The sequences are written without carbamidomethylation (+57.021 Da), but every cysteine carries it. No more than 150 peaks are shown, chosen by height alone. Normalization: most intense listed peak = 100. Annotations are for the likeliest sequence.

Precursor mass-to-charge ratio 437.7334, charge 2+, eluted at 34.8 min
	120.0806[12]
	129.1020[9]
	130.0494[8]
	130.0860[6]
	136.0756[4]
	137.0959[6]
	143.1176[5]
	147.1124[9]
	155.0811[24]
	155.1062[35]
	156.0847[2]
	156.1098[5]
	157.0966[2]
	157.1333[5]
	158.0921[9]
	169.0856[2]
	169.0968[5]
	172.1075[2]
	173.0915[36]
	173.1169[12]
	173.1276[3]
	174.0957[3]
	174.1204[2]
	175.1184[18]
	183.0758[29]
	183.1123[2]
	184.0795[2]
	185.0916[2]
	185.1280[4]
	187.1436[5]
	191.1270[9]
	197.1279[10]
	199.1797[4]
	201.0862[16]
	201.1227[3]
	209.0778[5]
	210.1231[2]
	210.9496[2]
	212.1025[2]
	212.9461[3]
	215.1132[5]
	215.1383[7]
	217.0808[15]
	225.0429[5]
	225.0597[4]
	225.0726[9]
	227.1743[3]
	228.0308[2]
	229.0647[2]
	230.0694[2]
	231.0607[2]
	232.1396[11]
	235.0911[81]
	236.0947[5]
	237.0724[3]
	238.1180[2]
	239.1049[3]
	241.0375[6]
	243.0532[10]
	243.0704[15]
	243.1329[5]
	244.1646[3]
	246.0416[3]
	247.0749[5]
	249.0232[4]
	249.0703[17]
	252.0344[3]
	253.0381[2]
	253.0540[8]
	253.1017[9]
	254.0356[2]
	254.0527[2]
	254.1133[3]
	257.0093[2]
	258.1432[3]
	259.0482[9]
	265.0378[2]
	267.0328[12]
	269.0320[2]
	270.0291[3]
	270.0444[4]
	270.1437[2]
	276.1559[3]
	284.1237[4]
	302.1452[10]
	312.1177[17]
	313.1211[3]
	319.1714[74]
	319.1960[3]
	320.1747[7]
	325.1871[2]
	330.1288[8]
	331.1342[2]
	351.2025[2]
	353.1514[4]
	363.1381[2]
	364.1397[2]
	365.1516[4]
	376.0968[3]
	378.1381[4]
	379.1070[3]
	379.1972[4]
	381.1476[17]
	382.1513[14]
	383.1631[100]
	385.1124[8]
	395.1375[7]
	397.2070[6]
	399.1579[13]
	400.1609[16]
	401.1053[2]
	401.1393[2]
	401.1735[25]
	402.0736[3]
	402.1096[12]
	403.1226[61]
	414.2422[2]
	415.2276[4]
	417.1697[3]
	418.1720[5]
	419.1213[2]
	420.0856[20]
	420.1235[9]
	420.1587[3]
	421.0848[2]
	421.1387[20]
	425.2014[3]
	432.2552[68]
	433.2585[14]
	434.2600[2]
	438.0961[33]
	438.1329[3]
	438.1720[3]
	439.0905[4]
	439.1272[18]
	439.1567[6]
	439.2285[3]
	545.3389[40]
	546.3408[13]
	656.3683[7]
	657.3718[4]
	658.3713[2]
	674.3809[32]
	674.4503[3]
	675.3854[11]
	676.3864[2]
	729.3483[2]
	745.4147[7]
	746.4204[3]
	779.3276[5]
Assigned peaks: y1 +K = 147.1124, y2 +E = 276.1559, y3 +R = 432.2552, y4 +L = 545.3389, y5 +E = 674.3809, y6 +A = 745.4147, b2 +EA = 201.0862, b3 +E = 330.1288, y1-18 = 129.1020, y1-17 = 130.0860, y2-18 = 258.1432, y3-18 = 414.2422, y3-17 = 415.2276, y5-18 = 656.3683, b2-18 = 183.0758, b3-18 = 312.1177, b4-18 = 425.2014, a2 = 173.0915, a2+i = 174.0957, b2-18+i = 184.0795, b3-18+i = 313.1211, b3+i = 331.1342, y3+i = 433.2585, y3+2i = 434.2600, y4+i = 546.3408, y5-18+i = 657.3718, y5-18+2i = 658.3713, y5+i = 675.3854, y5+2i = 676.3864, y6+i = 746.4204
Best candidate: EAELREK (0.99)
PTMs: none | Monoisotopic mass: 873.4556 Da | Mass error: -3.8 ppm | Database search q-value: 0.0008 | Measured neutral mass: 873.452 Da | Residues the ladder does not order: none

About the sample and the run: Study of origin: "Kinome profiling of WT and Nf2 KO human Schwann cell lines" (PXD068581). The sample was prepared from Homo sapiens. Sample conditions: strain: hTERT ipn02.3 2lambda Schwann cell line; material: cultured Schwann cells; genotype: NF2 knockout; clone: NF2 knockout clone 3; medium: DMEM with 10% fetal bovine serum; extract: multiplexed kinase inhibitor bead (MIB) enrichment. The proteins had been digested by trypsin. MS2 spectra: HCD, acquired on Q Exactive HF.